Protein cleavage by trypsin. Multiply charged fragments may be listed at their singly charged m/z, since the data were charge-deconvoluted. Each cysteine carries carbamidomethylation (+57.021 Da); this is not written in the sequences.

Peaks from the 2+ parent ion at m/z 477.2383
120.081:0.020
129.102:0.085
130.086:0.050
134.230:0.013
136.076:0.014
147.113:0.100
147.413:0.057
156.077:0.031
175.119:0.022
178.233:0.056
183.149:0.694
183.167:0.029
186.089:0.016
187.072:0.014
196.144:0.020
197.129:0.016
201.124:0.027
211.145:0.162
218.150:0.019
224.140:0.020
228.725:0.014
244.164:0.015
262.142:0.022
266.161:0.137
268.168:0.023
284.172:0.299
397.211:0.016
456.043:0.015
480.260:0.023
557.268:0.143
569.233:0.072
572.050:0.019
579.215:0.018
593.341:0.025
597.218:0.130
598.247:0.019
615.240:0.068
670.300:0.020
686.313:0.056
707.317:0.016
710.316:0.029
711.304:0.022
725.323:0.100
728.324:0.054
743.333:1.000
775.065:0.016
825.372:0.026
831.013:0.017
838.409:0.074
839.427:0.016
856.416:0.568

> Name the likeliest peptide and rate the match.
PLGEGSEHK
Reliability: 99%

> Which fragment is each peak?
147.113 -> y1 +K, 284.172 -> y2 +H, 557.268 -> y5 +GSE, 686.313 -> y6 +E, 743.333 -> y7 +G, 856.416 -> y8 +L, 211.145 -> b2 +PL, 268.168 -> b3 +G, 397.211 -> b4 +E, 670.300 -> b7 +GSE, 129.102 -> y1-H2O, 130.086 -> y1-NH3, 266.161 -> y2-H2O, 725.323 -> y7-H2O, 838.409 -> y8-H2O, 183.149 -> a2, 187.072 -> GE internal

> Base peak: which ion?
The ion observed at m/z 743.333 is y7. It represents the last 7 residues (GEGSEHK), charge 1+.